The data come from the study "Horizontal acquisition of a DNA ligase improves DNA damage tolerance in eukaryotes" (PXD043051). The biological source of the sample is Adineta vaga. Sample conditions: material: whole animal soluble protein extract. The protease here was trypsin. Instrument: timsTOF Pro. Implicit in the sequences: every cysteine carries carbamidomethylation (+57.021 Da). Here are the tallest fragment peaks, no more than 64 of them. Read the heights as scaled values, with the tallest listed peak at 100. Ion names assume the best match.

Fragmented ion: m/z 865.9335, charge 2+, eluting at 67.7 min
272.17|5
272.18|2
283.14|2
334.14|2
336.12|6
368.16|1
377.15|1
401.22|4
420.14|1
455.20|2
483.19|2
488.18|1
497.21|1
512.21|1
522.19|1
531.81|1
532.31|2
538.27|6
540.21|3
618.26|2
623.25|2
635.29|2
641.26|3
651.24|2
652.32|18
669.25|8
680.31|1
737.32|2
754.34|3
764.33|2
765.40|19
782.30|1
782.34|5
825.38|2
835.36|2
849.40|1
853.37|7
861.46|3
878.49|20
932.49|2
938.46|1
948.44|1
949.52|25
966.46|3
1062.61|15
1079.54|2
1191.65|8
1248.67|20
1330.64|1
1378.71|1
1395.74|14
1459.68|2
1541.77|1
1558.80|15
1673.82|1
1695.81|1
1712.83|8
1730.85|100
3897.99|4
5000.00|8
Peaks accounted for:
| m/z | ion |
|---|---|
| 272.17 | y2 |
| 334.14 | internal FGE |
| 336.12 | b3 |
| 368.16 | internal YFG |
| 401.22 | y3 |
| 455.20 | a4 |
| 483.19 | b4 |
| 497.21 | internal YFGE |
| 512.21 | a5 |
| 531.81 | y9^2+ |
| 532.31 | y9^2+ M+1 |
| 538.27 | y4 |
| 540.21 | b5 |
| 635.29 | y5-NH3 |
| 641.26 | a6 |
| 651.24 | b6-H2O |
| 652.32 | y5 |
| 669.25 | b6 |
| 754.34 | a7 |
| 764.33 | b7-H2O |
| 765.40 | y6 |
| 782.34 | b7 |
| 825.38 | a8 |
| 835.36 | b8-H2O |
| 853.37 | b8 |
| 861.46 | y7-NH3 |
| 878.49 | y7 |
| 932.49 | y8-NH3 |
| 938.46 | a9 |
| 948.44 | b9-H2O |
| 949.52 | y8 |
| 966.46 | b9 |
| 1062.61 | y9 |
| 1079.54 | b10 |
| 1191.65 | y10 |
| 1248.67 | y11 |
| 1330.64 | b12 |
| 1378.71 | y12-NH3 |
| 1395.74 | y12 |
| 1459.68 | b13 |
| 1541.77 | y13-NH3 |
| 1558.80 | y13 |
| 1673.82 | y14 |
| 1730.85 | precursor |
Top candidate: GDYFGELALLNHEPR
ID confidence: 0.99
Monoisotopic mass: 1729.8424 Da; Bonds covered: 13 of 14; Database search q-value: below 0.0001; Precursor neutral mass: 1729.852 Da; Order taken from the database: P14-R15